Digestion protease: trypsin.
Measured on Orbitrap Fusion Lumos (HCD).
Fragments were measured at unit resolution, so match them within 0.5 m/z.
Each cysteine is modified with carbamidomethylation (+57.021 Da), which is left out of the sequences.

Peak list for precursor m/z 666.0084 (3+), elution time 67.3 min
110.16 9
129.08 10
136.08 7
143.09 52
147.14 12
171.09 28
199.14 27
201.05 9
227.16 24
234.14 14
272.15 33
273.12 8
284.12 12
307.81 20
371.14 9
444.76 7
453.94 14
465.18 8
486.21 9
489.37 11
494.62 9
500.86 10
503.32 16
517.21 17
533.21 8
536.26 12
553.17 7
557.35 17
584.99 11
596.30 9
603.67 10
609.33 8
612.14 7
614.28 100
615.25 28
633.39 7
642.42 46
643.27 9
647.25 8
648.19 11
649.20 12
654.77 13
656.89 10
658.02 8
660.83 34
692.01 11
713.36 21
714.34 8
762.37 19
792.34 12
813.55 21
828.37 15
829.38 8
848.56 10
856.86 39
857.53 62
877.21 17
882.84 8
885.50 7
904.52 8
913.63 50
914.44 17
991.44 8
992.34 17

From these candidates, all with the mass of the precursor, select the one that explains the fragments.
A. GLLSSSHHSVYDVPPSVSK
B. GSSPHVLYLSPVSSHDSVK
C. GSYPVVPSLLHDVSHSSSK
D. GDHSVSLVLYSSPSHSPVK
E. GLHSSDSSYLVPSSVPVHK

It's A: GLLSSSHHSVYDVPPSVSK. b and y ions matched: 20 for A, 3 for B, 7 for C, 5 for D and 8 for E.

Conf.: 0.99
Peaks accounted for: y1 +K (147.14); y2 +S (234.14); y5 +PSV (517.21); y6 +P (614.28); y6(2+) (307.81); y7 +V (713.36); y8 +D (828.37); y9 +Y (991.44); y15(2+) (813.55); y16(2+) +S (856.86); y17(2+) +L (913.63); y17(3+) (609.33); y18(3+) +L (647.25); b2 +GL (171.09); b3 +L (284.12); b4 +S (371.14); b9(2+) (453.94); b10(2+) +V (503.32); b11(2+) +Y (584.99); b12(2+) +D (642.42); b13(2+) +V (692.01); y1-18 (129.08); y6-18 (596.30); y17-18(2+) (904.52); b9-18(2+) (444.76); b12-18(2+) (633.39); a2 (143.09); Imm-H (110.16); Imm-Y (136.08); y6 13C (615.25); y7 13C (714.34); y8 13C (829.38)